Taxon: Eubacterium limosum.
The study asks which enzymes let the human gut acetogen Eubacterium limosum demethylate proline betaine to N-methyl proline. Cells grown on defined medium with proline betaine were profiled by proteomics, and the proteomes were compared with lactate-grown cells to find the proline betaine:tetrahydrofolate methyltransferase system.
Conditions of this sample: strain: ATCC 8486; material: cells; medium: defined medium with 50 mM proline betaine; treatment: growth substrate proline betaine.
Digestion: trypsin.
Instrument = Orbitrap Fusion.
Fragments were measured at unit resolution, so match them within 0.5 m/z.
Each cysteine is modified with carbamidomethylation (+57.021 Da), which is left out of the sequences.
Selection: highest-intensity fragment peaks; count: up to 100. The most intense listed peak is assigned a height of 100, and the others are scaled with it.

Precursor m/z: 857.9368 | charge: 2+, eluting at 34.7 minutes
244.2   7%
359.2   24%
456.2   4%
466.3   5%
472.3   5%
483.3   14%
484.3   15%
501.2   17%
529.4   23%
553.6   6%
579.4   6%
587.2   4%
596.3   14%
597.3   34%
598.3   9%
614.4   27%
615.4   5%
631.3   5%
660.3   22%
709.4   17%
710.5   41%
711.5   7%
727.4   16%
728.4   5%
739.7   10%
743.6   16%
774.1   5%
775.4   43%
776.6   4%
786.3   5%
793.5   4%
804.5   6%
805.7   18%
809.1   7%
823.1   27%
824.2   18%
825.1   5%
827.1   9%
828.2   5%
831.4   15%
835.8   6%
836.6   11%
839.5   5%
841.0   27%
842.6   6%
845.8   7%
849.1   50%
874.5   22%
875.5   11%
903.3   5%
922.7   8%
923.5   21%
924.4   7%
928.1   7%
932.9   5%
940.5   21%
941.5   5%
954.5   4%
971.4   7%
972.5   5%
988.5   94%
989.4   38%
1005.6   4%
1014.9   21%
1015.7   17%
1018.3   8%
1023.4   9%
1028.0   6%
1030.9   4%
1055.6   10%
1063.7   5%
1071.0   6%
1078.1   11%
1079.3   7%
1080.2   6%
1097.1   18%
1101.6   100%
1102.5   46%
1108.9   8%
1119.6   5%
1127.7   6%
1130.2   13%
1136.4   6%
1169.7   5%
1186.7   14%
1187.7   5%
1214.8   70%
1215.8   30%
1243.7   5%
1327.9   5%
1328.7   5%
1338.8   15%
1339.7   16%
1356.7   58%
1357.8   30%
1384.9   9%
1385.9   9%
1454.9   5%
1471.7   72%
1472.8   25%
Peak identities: 1101.6 y10 | 988.5 y9 | 1471.7 b14 | 1214.8 y11 | 1356.7 b13 | 849.1 precursor-18(2+) | 1102.5 y10 13C | 775.4 y7 | 710.5 b7-17 | 989.4 y9 13C | 597.3 b6-17 | 1357.8 b13 13C | 1215.8 y11 13C | 614.4 b6 | 1472.8 b14 13C | 359.2 y3 | 529.4 y5 | 660.3 y6 | 874.5 y8 | 940.5 b9 | 923.5 b9-17 | 501.2 b5 | 709.4 b7-18 | 743.6 y14(2+) | 727.4 b7 | 1339.7 b13-17 | 1338.8 b13-18 | 484.3 b5-17 | 1186.7 b11 | 596.3 b6-18 | 483.3 b5-18 | 875.5 y8 13C | 1055.6 b10 | 1385.9 y13 13C | 1384.9 y13 | 598.3 b6-17 13C | 244.2 y2 | 711.5 b7-17 13C | 924.4 b9-17 13C | 472.3 y4 | 1328.7 a13 | 615.4 b6 13C | 1187.7 b11 13C | 941.5 b9 13C | 1243.7 b12 | 1327.9 y12 | 728.4 b7 13C | 1169.7 b11-17 | 776.6 y7 13C
Putative peptide: DNTGLIINVDMGLDPK
Confidence: confident
Calculated mass: 1713.8607 Da
Precursor mass error: -1.0 ppm
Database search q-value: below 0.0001
Residues the ladder does not order: D1-N2, P15-K16